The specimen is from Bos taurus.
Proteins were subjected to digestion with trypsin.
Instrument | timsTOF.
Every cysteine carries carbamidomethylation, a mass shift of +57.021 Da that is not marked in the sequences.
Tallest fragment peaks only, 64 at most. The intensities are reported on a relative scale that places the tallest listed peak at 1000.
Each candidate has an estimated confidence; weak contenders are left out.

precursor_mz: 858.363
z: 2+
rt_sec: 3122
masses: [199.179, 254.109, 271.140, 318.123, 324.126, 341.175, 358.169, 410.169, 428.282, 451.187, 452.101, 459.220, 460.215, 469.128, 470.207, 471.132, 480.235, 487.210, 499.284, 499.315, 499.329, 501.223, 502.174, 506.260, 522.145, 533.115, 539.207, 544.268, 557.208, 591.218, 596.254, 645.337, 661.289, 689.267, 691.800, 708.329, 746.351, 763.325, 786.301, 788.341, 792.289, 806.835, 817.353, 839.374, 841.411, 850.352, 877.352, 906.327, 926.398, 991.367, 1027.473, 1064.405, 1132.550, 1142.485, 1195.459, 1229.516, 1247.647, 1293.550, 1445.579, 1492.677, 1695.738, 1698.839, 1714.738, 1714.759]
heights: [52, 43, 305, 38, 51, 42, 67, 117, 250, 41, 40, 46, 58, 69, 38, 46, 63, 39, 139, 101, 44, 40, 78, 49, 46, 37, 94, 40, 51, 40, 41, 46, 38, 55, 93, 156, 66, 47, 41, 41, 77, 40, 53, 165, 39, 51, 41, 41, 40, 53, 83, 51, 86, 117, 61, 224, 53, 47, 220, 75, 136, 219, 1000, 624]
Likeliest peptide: NGVSESDTSMWLDM(+15.99)K, fair or NGVSESDTSM(+15.99)WLDMK, speculative
Source protein: NACHT, LRR and PYD domains-containing protein 9 (NLRP9, Q288C4)
Taxon: Bos taurus
Neutral mass: 1714.711 Da
Matched peaks under the best match: 254.11 (b3-NH3), 271.14 (b3), 358.17 (b4), 487.21 (b5), 557.21 (b6-NH3), 689.27 (b7), 708.33 (y5), 839.37 (y6), 877.35 (b9), 926.40 (y7), 991.37 (b10-NH3), 1027.47 (y8), 1142.49 (y9), 1229.52 (y10), 1445.58 (y12)